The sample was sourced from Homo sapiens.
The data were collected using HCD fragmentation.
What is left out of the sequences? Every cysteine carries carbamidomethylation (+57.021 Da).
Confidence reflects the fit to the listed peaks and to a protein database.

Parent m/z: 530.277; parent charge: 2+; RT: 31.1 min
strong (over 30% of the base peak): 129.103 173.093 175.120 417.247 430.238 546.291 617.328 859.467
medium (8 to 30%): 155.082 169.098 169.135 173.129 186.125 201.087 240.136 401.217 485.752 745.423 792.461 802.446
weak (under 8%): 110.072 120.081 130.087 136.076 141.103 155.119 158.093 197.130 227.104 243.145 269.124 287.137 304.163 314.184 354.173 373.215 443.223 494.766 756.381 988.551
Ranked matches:
1) AEGGKAELER	0.99
PTMs: none; Formula: C43H74N14O17; Monoisotopic mass: 1058.5356 Da; Matched intensity: 68%; Source protein: Hsp90 co-chaperone Cdc37 (CDC37, Q16543); Neutral mass: 1058.539 Da; Residues whose order the peaks leave open: A1-E2
Annotation:
- y1+, 175.120
- y2+, 304.163
- y3+, 417.247
- y4+, 546.291
- y5+, 617.328
- y6+, 745.423
- y6++, 373.215
- y7+, 802.446
- y8+, 859.467
- y8++, 430.238
- b2+, 201.087
- b5+, 443.223
- y1-NH3+, 158.093
- y2-NH3+, 287.137
- y9-H2O++, 485.752
- a2+, 173.093
- GK internal, 186.125
- GGK internal, 243.145
- GGKA internal, 314.184